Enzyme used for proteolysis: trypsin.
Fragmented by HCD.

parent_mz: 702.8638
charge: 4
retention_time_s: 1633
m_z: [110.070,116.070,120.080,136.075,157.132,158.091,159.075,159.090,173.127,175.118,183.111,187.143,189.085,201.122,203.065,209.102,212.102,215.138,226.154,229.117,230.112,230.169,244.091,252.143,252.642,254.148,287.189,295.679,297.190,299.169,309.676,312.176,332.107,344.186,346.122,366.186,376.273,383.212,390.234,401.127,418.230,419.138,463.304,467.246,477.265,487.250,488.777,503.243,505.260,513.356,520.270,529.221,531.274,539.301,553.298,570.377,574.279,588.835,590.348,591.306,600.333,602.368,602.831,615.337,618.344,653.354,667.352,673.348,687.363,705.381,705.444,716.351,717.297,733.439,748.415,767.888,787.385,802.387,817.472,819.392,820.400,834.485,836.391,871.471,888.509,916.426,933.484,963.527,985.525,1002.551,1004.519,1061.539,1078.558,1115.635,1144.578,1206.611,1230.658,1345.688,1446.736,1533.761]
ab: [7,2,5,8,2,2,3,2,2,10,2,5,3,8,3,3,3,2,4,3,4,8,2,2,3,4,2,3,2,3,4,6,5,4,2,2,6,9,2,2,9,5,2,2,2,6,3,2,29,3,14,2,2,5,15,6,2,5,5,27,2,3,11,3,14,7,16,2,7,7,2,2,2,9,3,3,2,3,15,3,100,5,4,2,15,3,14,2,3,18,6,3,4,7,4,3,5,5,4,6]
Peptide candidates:
* [TMT6plex]-GMSISDLAGTLSTDDLNALIAHAHR 0.99
PTMs: a TMT 6/10/11-plex tag on the N-terminus
Calculated monoisotopic mass: 2807.4439 Da
Share of listed intensity explained: 70%
Backbone bonds with an ion: 22 of 24
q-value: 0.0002
Observed mass: 2807.426 Da
Order not shown by the fragments: T10-L11
Annotated peaks: 175.118 = y1; 312.176 = y2; 383.212 = y3; 520.270 = y4; 591.306 = y5; 817.472 = y7; 888.509 = y8; 1002.551 = y9; 1115.635 = y10; 1230.658 = y11; 1345.688 = y12; 673.348 = y12++; 1446.736 = y13; 1533.761 = y14; 287.189 = b1; 418.230 = b2; 505.260 = b3; 618.344 = b4; 705.381 = b5; 820.400 = b6; 933.484 = b7; 1004.519 = b8; 1061.539 = b9; 158.091 = y1-NH3; 366.186 = y3-NH3; 503.243 = y4-NH3; 574.279 = y5-NH3; 344.186 = y6-NH3++; 985.525 = y9-NH3; 487.250 = b3-H2O; 600.333 = b4-H2O; 687.363 = b5-H2O; 802.387 = b6-H2O; 1144.578 = b10-H2O; 390.234 = a2; 477.265 = a3; 590.348 = a4; 159.075 = int. GT; 173.127 = int. SI-CO; 183.111 = int. SI-H2O; 187.143 = int. TL-CO; 189.085 = int. ST; 201.122 = int. SI; 203.065 = int. SD; 209.102 = int. AH; 212.102 = int. AGT-H2O; 215.138 = int. TL; 229.117 = int. DL; 230.112 = int. AGT; 299.169 = int. LNA; 332.107 = int. TDD; 419.138 = int. STDD; 110.070 = immonium H; 230.169 = cleaved tag